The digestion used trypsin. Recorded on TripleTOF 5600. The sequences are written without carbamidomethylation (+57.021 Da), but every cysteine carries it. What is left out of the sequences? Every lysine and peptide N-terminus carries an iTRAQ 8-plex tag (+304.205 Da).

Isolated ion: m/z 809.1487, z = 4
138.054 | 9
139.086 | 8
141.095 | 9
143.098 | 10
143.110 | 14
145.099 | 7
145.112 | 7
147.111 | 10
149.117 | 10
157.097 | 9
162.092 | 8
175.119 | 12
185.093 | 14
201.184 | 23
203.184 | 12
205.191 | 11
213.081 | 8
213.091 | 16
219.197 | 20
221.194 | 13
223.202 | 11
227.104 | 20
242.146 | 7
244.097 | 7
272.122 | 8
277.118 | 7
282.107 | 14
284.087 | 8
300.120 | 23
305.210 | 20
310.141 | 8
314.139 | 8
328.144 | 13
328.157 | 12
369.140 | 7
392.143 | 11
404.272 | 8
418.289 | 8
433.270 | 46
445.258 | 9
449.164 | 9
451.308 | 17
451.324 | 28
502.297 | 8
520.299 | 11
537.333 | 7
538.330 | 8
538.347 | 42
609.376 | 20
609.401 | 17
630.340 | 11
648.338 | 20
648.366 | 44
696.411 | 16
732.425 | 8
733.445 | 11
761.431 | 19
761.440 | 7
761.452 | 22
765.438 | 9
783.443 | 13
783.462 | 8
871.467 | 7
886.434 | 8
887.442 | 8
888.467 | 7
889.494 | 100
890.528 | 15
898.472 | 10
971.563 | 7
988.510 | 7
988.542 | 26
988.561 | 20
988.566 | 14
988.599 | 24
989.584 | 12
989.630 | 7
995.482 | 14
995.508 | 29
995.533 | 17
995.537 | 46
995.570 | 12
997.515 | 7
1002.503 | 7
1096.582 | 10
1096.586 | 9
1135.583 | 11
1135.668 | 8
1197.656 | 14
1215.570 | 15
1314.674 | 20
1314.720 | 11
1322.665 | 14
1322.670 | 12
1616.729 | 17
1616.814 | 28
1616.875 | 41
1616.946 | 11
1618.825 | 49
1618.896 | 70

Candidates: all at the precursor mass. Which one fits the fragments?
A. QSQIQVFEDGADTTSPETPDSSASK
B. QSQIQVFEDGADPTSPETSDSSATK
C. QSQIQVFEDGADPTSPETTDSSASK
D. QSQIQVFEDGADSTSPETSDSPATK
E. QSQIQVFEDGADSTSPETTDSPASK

Candidate A.

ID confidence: secure
Peak assignments:
| m/z | ion |
|---|---|
| 451.324 | y1 |
| 538.347 | y2 |
| 609.376 | y3 |
| 696.411 | y4 |
| 783.443 | y5 |
| 898.472 | y6 |
| 995.533 | y7 |
| 1096.582 | y8 |
| 1322.670 | y10 |
| 433.270 | b1 |
| 520.299 | b2 |
| 648.366 | b3 |
| 761.440 | b4 |
| 889.494 | b5 |
| 988.566 | b6 |
| 765.438 | y5-H2O |
| 502.297 | b2-H2O |
| 630.340 | b3-H2O |
| 971.563 | b6-NH3 |
| 733.445 | a4 |
| 392.143 | int FED |
| 449.164 | int FEDG |
| 305.210 | tag ion |